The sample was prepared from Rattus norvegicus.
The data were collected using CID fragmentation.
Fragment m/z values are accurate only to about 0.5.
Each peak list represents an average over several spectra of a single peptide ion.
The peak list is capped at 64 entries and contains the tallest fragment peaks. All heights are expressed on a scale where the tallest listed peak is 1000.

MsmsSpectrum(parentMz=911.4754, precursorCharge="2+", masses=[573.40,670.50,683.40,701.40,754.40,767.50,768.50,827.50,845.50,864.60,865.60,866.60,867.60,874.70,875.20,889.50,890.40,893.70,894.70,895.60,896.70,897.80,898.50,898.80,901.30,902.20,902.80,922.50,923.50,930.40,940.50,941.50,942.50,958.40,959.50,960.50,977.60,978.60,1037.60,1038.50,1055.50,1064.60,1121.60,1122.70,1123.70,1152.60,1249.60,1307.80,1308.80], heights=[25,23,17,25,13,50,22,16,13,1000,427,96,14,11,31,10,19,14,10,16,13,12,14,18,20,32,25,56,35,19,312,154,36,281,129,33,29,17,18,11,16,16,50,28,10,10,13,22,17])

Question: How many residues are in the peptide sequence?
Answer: Peptide length = 17 residues.

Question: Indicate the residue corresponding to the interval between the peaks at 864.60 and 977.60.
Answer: The difference is 113.00, which corresponds to leucine or isoleucine (L/I), residue mass 113.08.

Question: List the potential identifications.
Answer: AWGSLWGSLPPPPPGFR
P(correct): 99%

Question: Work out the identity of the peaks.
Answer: y8 (864.60), y8 iso1 (865.60), b9-H2O (940.50), b9 (958.40), b9-H2O iso1 (941.50), b9 iso1 (959.50), y7 (767.50), y11 (1121.60), y9 (977.60), y11 iso1 (1122.70), b6 (701.40), y5 (573.40), y6 (670.50), y7 iso1 (768.50), y12 (1307.80), y9 iso1 (978.60), y12 iso1 (1308.80)

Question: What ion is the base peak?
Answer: That's y8 at m/z 864.60, in other words the last 8 residues (PPPPPGFR), charge 1+.

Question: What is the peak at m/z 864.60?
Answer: At m/z 864.60: y8, corresponding to the last 8 residues (PPPPPGFR), charge 1+.